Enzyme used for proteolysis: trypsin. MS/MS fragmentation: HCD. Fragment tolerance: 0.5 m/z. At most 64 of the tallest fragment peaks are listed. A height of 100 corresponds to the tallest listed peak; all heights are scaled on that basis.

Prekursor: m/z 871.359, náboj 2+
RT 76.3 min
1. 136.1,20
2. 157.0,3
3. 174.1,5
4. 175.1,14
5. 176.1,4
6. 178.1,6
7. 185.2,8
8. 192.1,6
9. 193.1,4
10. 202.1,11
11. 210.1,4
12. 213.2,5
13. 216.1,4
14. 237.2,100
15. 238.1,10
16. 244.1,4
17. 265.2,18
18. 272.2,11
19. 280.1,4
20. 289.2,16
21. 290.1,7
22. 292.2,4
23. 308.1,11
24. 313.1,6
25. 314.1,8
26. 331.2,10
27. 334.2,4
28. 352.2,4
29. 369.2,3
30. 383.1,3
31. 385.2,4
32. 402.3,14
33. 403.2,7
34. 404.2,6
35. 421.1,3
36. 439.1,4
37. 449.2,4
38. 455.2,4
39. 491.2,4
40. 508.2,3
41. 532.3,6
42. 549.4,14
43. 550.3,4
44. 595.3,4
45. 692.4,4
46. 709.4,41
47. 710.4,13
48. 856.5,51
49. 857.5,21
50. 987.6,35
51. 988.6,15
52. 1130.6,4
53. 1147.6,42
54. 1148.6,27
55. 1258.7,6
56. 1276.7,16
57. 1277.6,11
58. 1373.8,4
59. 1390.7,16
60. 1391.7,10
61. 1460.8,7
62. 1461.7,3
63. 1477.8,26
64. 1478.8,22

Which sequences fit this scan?
TYSNEC(+57.02)MFC(+57.02)FLNR
Estimated confidence: very strong, 99%
Also possible: nothing close

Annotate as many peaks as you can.
y1	175.1
y2	289.2
y3	402.3
y4	549.4
y5	709.4
y6	856.5
y7	987.6
y8	1147.6
y9	1276.7
y10	1390.7
y11	1477.8
b2	265.2
b3	352.2
b5	595.3
y2-NH3	272.2
y4-NH3	532.3
y5-NH3	692.4
y8-NH3	1130.6
y9-H2O	1258.7
y10-NH3	1373.8
b3-H2O	334.2
b4-NH3	449.2
a2	237.2
immonium Y	136.1
y4+i	550.3
y5+i	710.4
y6+i	857.5
y7+i	988.6
y8+i	1148.6
y9+i	1277.6
y10+i	1391.7
y11+i	1478.8

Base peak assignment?
At m/z 237.2: a2, corresponding to the first 2 residues (TY), charge 1+, minus CO.

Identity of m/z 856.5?
The peak at m/z 856.5 is assigned to y6, which represents the last 6 residues (FCFLNR), charge 1+.

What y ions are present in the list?
y1, y2, y3, y4, y5, y6, y7, y8, y9, y10 and y11.

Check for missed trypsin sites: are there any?
Zero missed sites.